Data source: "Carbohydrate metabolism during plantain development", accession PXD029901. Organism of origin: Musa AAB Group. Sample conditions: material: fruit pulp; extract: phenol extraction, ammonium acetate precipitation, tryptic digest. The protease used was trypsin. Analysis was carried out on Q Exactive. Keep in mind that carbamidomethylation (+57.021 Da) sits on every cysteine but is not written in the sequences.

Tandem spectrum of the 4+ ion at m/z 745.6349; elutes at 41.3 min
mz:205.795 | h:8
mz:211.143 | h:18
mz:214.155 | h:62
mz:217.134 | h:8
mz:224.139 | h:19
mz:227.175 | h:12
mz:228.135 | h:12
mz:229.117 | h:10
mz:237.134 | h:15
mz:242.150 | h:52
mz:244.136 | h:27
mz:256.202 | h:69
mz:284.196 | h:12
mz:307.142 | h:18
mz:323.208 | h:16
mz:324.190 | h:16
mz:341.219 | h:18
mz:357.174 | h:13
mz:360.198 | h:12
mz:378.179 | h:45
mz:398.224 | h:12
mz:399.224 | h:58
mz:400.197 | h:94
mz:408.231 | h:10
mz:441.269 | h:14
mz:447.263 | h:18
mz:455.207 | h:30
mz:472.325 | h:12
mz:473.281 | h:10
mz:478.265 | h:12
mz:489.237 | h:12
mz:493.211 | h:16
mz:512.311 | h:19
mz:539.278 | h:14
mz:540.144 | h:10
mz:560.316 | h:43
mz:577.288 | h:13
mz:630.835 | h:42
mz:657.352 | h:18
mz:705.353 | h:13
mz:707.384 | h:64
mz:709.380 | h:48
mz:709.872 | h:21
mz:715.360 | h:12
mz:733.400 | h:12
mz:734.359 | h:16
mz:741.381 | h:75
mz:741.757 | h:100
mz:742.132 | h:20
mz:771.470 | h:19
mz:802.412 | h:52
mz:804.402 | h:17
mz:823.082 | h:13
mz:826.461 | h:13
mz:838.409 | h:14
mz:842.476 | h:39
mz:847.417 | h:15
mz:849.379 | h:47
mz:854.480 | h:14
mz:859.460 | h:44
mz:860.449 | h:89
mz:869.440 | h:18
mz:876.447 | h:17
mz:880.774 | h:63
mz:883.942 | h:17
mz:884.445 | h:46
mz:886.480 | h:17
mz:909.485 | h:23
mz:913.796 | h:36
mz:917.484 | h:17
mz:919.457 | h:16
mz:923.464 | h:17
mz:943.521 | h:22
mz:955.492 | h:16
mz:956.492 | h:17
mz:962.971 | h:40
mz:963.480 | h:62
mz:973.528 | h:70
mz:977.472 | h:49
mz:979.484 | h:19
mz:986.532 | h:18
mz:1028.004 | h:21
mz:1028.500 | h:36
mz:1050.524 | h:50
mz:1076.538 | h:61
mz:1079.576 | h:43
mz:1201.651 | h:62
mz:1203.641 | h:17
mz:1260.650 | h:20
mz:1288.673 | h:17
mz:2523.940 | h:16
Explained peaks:
a2+ 214.155
b2-H2O+ 224.139
b2+ 242.150
y2+ 307.142
b3-H2O+ 323.208
b3-NH3+ 324.190
b3+ 341.219
int DIQ 357.174
y3+ 378.179
b8-H2O++ 398.224
int ELVV 441.269
y8++ 489.237
y4+ 493.211
y12++ 709.380
y6+ 734.359
precursor-NH3++++ 741.381
y13++ 802.412
y21+++ 823.082
y7+ 849.379
y14++ 883.942
y15++ 919.457
y16++ 962.971
y16++ isotope 963.480
y8+ 977.472
y9+ 1076.538
y22-H2O++ 1260.650
y11+ 1288.673
ID: QLVTAGKDIESAYWELVVKDIQDACK - confident, 99%
Mods: only the fixed ones | Molecular formula: C132H211N33O43S | Precursor error: +1.5 ppm | Backbone bonds with an ion: 16 of 25 | Observed mass: 2978.510 Da | Order taken from the database: Q1-L2, T4-A5, G6-E10, L16-V17, I21-Q22, C25-K26